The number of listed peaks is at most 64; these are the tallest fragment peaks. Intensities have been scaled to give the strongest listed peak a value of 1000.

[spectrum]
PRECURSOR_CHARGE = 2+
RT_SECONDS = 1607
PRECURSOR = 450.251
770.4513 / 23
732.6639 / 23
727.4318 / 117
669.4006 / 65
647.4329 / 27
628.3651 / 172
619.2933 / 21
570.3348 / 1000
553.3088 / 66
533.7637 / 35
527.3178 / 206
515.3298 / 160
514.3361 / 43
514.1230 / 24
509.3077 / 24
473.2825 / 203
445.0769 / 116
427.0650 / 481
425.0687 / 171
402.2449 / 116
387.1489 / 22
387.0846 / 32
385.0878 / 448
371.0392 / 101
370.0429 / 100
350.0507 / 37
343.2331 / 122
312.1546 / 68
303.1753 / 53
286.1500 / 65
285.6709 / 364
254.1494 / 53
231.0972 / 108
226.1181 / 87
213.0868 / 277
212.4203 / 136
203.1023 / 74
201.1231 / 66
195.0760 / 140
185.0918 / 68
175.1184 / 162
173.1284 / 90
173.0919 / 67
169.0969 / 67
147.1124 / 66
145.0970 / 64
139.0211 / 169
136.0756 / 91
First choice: ETVPAVQR
Posterior probability: 0.99
Modified residues: none | Bonds covered: 7 of 7 | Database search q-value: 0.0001 | Organism: Mus musculus
Peak labels:
  169.0969 int(PA)
  173.1284 int(TV-CO)
  175.1184 y1
  201.1231 int(TV)
  203.1023 a2
  213.0868 b2-H2O
  231.0972 b2
  285.6709 y5^2+
  286.1500 y2-NH3
  303.1753 y2
  312.1546 b3-H2O
  402.2449 y3
  473.2825 y4
  553.3088 y5-NH3
  570.3348 y5
  669.4006 y6
  770.4513 y7

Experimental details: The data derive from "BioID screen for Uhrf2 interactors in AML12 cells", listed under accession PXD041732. The material is from Mus musculus. Experimental condition: strain: AML12; material: hepatocyte cell line cells; genotype: doxycycline-inducible Uhrf2-BioID; treatment: doxycycline + MG-132; dose: doxycycline 10 ug/ml, MG-132 5 uM; medium: DMEM, 10% FBS, 1% penicillin/streptomycin, 50 uM biotin; extract: streptavidin pull-down of biotinylated proteins. Digest: trypsin. Mass spectrometer: Q Exactive HF.